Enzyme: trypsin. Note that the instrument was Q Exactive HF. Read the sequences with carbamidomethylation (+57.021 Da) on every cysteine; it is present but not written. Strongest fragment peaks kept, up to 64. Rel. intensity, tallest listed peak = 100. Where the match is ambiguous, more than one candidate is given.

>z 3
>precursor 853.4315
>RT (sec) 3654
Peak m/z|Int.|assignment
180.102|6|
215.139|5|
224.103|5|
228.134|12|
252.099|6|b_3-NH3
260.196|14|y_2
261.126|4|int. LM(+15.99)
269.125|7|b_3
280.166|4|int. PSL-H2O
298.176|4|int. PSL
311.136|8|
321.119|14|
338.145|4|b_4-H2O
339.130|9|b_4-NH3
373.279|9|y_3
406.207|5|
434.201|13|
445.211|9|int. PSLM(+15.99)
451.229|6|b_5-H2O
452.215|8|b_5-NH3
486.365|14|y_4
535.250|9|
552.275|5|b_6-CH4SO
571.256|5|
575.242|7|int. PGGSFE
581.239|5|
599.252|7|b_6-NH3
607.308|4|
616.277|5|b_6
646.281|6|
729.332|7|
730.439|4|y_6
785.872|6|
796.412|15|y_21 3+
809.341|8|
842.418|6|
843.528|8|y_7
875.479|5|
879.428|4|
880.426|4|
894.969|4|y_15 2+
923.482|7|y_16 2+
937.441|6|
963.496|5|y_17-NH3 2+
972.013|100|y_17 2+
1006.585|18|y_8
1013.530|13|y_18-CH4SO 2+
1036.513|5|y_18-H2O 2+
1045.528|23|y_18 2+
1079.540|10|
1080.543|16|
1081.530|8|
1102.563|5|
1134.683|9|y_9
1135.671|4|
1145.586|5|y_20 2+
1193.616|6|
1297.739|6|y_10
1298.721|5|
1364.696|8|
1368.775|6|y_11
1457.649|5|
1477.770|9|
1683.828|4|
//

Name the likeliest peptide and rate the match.
NGPSLM(+15.99)PGGSFEAYKYIEDILLK
Confidence: 0.99
Competing matches: n/a